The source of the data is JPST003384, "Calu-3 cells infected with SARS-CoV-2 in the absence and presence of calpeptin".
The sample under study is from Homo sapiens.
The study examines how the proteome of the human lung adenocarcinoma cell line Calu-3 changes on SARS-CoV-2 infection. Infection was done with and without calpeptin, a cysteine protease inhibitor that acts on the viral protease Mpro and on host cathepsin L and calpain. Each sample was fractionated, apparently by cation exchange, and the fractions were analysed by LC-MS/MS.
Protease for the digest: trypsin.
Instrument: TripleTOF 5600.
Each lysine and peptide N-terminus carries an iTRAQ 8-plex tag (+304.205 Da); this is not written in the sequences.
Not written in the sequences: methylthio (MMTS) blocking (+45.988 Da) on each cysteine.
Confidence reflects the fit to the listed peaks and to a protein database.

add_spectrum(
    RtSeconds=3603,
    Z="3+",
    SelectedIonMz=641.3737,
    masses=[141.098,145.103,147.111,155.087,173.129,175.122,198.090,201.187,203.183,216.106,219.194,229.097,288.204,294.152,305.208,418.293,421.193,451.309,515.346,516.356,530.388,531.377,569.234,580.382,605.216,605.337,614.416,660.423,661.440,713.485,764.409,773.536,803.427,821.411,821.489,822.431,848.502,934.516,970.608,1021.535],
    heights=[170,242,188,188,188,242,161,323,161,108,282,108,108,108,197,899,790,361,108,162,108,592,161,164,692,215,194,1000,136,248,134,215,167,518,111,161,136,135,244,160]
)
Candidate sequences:
1. LLELQSIGTNNFLR (confidence 0.99)
Calculated monoisotopic mass: 1921.0940 Da
Error: +2.8 ppm
Explained intensity: 37%
Cleavages seen: 9 of 13
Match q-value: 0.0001
Protein's organism: Homo sapiens
Observed mass: 1921.099 Da
Fragment assignments:
y1	175.122
y2	288.204
b1	418.293
b2	531.377
b3	660.423
y6	764.409
y7-H2O	803.427
y7	821.411
y8	934.516
y9	1021.535